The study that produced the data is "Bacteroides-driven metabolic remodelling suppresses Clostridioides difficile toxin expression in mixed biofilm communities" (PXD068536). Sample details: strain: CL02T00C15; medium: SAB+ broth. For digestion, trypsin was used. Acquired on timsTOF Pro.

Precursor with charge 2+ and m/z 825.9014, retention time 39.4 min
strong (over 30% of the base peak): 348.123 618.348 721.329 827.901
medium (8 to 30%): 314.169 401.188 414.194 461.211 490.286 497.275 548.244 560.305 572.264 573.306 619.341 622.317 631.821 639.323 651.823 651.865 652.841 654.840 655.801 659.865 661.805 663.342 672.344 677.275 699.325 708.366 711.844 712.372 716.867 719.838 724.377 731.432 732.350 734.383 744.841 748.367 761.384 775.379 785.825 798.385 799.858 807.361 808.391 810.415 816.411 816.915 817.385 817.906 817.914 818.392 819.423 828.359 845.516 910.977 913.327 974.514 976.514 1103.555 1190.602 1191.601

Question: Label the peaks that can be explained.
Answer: 348.123 b3; 618.348 y5; 461.211 b4; 490.286 y4; 817.385 prec-NH3 2+; 974.514 y8; 1103.555 y9; 677.275 b6; 548.244 b5; 1190.602 y10; 731.432 y6; 716.867 y12 2+

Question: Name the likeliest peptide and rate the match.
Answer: SMEISEENLQTIEK, confident, 99%

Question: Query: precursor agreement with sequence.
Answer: The calculated m/z is 825.8982, so the error is +3.9 ppm.